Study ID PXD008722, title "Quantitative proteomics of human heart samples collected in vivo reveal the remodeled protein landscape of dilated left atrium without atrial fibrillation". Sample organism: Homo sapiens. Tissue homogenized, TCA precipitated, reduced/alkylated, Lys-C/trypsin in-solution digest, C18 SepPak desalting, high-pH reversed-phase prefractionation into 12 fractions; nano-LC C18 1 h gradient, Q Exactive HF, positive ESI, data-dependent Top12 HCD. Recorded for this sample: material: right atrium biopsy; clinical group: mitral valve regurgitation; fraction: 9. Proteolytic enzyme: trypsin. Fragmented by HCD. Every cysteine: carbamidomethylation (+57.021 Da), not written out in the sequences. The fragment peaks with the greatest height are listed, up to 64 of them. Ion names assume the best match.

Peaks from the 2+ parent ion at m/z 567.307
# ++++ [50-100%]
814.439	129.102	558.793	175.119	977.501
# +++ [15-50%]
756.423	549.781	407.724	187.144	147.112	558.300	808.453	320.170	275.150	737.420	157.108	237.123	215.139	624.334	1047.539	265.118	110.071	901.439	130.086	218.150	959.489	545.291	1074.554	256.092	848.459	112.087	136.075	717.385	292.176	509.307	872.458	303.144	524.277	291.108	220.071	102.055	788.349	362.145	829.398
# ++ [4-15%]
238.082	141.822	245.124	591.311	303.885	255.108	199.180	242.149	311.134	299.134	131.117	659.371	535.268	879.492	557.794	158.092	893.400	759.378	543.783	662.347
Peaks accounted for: y1 (175.119), y7 (717.385), y8 (814.439), y8++ (407.724), y9 (977.501), b2 (320.170), b7 (759.378), b8 (872.458), b9 (959.489), y1-H2O (157.108), y1-NH3 (158.092), y2-NH3 (245.124), b2-NH3 (303.144), a2 (292.176), prec-H2O++ (558.300), prec-NH3++ (558.793), immonium R-NH3 (112.087), immonium Y (136.075)
Best match: RYPPGTSLSR
Estimated confidence: 0.99
PTMs: none; Chemical formula: C49H80N16O15; Monoisotopic mass: 1132.5989 Da; Matched intensity: 39%; Bond coverage: 6 of 9; Protein match: von Willebrand factor (VWF, P04275); Residues: 356-365; Organism: Homo sapiens; Order not shown by the fragments: P4-S7